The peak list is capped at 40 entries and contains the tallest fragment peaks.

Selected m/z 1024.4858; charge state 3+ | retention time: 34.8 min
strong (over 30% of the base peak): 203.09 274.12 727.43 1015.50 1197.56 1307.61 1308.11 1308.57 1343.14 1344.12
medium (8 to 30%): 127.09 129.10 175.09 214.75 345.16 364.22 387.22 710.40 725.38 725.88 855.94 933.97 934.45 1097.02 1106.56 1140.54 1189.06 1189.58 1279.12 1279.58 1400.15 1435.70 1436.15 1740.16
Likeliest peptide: AMALAGYNSYYGTGSDTPYFVDPLRGER
P(correct): 0.90
Modifications: none
Formula: C137H199N35O44S
Calculated monoisotopic mass: 3070.4131 Da
Precursor mass error: +7.3 ppm
Intensity explained: 66%
Backbone bonds with an ion: 12 of 27
Stretches of unproven order: A1-M2, G12-D16, T17-D22, P23-R28
Fragment annotation: 1308.11 [y23 2+ M+1]; 727.43 [y6]; 274.12 [b3]; 1307.61 [y23 2+]; 1343.14 [y24 2+]; 203.09 [b2]; 1015.50 [y18 2+]; 1197.56 [y21 2+]; 1140.54 [y20 2+]; 933.97 [y17 2+]; 1097.02 [y19 2+]; 175.09 [a2]; 1279.12 [y22 2+]; 1189.06 [y21-NH3 2+]; 725.38 [y12 2+]; 364.22 [y6 2+]; 710.40 [y6-NH3]; 387.22 [b4]

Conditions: The sample derives from Acididesulfobacillus acetoxydans. The sample: strain: DSM 29876; material: cells; medium: anoxic basal medium with glycerol and yeast extract; time: mid-exponential phase; treatment: sulfate as electron acceptor (20 mM sulfate). Digestion enzyme: trypsin. The mass spectrometer used was Orbitrap Exploris 480, with HCD as the fragmentation method.